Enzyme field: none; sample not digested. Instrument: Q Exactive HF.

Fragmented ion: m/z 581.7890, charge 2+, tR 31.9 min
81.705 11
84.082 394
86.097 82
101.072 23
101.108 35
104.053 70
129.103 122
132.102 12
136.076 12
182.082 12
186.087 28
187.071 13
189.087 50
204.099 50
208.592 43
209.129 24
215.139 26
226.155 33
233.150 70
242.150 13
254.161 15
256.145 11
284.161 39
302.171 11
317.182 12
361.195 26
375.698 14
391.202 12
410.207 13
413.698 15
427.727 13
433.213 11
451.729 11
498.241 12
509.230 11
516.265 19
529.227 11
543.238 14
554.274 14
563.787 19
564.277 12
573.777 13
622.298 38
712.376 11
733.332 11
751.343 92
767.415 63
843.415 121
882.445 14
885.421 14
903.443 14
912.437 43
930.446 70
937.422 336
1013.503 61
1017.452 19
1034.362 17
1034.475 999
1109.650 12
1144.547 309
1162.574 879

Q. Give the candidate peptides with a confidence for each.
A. KPWERTNTM (99%)

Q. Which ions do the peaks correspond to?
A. 1034.48 = y8, 1162.57 = precursor, 84.08 = immonium K-NH3, 937.42 = y7, 751.34 = y6, 104.05 = immonium M, 622.30 = y5, 101.11 = a1, 226.16 = b2, 209.13 = b2-NH3, 1017.45 = y8-NH3, 391.20 = b6-NH3²⁺, 509.23 = y8-NH3²⁺, 733.33 = y6-H2O

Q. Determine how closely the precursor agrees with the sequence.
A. The mass error is +2.9 ppm, as the calculated m/z is 581.7873.

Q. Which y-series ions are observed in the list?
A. y5, y6, y7 and y8.

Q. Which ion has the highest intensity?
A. The ion y8 gives the peak at m/z 1034.475; it corresponds to the last 8 residues (PWERTNTM), charge 1+.

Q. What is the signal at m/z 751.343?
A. m/z 751.343 is labelled y6, which refers to the last 6 residues (ERTNTM), charge 1+.